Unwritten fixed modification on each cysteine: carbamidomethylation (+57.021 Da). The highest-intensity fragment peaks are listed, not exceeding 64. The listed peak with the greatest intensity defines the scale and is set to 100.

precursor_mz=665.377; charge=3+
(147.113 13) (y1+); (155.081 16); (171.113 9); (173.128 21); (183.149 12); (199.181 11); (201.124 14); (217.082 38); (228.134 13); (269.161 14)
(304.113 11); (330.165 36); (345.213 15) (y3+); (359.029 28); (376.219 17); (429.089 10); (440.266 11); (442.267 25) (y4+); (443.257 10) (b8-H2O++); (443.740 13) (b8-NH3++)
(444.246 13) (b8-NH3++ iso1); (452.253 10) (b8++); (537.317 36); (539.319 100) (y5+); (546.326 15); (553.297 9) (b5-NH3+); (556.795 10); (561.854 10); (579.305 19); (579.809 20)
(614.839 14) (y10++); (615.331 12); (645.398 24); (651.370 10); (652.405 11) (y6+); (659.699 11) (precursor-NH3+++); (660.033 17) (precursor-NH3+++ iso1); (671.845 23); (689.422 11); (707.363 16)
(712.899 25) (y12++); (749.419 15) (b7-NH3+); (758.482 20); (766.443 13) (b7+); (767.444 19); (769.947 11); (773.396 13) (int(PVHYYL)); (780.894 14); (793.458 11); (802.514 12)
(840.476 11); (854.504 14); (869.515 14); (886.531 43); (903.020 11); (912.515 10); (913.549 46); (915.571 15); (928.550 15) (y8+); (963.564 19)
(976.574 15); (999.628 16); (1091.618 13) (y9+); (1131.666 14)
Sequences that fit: {"[Carbamyl]-KADVIPVHYYLIPPPTK": "confident, 99%"}
Calculated monoisotopic mass: 1993.1037 Da | Intensity explained: 31% | Backbone bonds with an ion: 9 of 16 | From protein: Tripeptidyl-peptidase 2 (TPP2, P29144) | Observed mass: 1993.109 Da | Residues the ladder does not order: K1-I5, P6-V7, Y10-L11, P15-T16

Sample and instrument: The biological material was derived from Homo sapiens. Recorded for this sample: strain: NB4; material: cells; medium: RPMI-1640; method: label-free nanoLC-MS/MS, Q Exactive, Top10 HCD. Proteolytic enzyme: trypsin. The peptide ions were fragmented by HCD.